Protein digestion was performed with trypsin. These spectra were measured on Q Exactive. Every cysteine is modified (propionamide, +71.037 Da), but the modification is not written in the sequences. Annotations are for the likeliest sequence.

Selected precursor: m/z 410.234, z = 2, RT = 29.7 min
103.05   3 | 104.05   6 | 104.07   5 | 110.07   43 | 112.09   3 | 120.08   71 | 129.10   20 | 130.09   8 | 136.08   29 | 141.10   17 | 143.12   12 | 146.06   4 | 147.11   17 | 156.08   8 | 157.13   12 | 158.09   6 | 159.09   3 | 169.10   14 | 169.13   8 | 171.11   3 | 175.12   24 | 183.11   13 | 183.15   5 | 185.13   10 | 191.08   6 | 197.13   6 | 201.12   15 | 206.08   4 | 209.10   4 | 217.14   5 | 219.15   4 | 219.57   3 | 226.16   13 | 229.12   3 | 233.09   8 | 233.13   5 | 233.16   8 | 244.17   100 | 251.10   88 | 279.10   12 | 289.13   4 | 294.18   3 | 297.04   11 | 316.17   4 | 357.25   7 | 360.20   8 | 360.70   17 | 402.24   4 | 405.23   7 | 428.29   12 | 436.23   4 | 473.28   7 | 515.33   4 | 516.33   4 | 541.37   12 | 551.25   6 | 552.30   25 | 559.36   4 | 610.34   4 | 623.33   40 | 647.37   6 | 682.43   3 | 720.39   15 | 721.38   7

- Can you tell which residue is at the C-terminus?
  That is arginine (R).

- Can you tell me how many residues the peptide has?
  The peptide has 7 residues.

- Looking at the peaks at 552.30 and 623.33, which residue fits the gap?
  A difference of 71.03 is observed; it matches alanine (A), residue mass 71.04.

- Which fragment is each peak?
  104.05 (imm(M)), 112.09 (imm(R-NH3)), 120.08 (imm(F)), 158.09 (y(1)-NH3), 169.13 (a(2)), 175.12 (y(1)), 197.13 (b(2)), 289.13 (y(2)-NH3), 316.17 (internal PAF), 360.70 (y(6)(2+)), 405.23 (y(3)), 552.30 (y(4)), 623.33 (y(5)), 720.39 (y(6))

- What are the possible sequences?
  VPAFVMR (secure, 98%)

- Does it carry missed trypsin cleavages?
  Missed cleavages: none.